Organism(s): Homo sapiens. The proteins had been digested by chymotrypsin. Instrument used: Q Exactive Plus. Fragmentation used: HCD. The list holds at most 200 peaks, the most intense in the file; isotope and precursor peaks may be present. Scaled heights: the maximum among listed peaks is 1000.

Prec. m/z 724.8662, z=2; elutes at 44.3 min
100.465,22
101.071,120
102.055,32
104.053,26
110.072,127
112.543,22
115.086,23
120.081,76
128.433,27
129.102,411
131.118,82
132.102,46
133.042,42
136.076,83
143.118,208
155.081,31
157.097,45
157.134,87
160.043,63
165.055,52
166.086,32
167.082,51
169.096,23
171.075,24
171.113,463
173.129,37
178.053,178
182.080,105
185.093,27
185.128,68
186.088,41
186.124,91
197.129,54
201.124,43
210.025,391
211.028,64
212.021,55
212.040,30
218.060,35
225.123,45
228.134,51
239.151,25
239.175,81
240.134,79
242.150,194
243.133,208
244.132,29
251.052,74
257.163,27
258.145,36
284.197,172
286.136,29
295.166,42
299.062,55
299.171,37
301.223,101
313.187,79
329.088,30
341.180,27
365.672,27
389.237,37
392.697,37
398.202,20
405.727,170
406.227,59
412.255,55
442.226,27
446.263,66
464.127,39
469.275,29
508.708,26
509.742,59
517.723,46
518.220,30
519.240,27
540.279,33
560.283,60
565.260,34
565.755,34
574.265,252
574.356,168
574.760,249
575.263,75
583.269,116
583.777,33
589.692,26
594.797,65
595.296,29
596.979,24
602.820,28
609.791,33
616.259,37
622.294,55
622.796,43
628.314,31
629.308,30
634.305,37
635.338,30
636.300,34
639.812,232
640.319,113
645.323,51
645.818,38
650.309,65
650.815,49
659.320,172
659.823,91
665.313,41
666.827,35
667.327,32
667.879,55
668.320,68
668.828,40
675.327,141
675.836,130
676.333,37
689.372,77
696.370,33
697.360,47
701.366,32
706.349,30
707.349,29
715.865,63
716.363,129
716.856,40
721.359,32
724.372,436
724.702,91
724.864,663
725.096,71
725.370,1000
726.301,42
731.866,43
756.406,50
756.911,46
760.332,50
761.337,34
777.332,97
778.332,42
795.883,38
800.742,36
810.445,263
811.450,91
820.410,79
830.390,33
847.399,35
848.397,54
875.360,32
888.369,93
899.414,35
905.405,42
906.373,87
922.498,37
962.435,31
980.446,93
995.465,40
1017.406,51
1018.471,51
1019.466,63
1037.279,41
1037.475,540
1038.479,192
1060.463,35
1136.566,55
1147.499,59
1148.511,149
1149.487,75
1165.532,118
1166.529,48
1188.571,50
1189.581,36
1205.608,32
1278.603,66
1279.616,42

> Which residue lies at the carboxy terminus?
The residue is leucine or isoleucine (L/I).

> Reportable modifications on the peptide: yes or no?
Yes, it bears carbamidomethylation on C6.

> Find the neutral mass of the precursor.
Multiplying (m/z − 1.00728) by 2 gives a neutral mass of 1447.718 Da.

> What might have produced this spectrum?
1) VALQGC(cam)MDKGKEL (confident, 99%)

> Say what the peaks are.
101.07 = Imm-Q, 102.06 = Imm-E, 104.05 = Imm-M, 132.10 = y1, 133.04 = Imm-C(cam), 143.12 = a2, 157.13 = int. AL-CO, 171.11 = b2, 185.13 = int. AL, 186.09 = int. QG, 186.12 = int. KG, 218.06 = int. GC(cam), 240.13 = int. KE-H2O, 242.15 = int. LQ, 243.13 = y2-H2O, 258.15 = int. KE, 284.20 = b3, 299.17 = int. LQG, 313.19 = int. ALQ, 389.24 = y3, 412.26 = b4, 446.26 = y4, 464.13 = int. GC(cam)MD, 469.28 = b5, 519.24 = y9++, 574.27 = y10-H2O++, 574.36 = y5, 583.27 = y10++, 594.80 = b11++, 595.30 = b11++ 13C, 629.31 = b6, 639.81 = y11++, 640.32 = y11++ 13C, 650.31 = b12-H2O++, 650.82 = b12-H2O++ 13C, 659.32 = b12++, 659.82 = b12++ 13C, 666.83 = y12-NH3++, 667.33 = y12-NH3++ 13C, 675.33 = y12++, 689.37 = y6, 715.87 = prec-H2O++, 724.86 = prec++, 725.37 = prec++ 13C, 820.41 = y7, 962.44 = y8-H2O, 980.45 = y8, 1019.47 = y9-H2O, 1037.48 = y9, 1038.48 = y9 13C, 1148.51 = y10-NH3, 1165.53 = y10, 1166.53 = y10 13C, 1188.57 = b11, 1189.58 = b11 13C, 1278.60 = y11, 1279.62 = y11 13C

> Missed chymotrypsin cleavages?
After L3; 1 in total.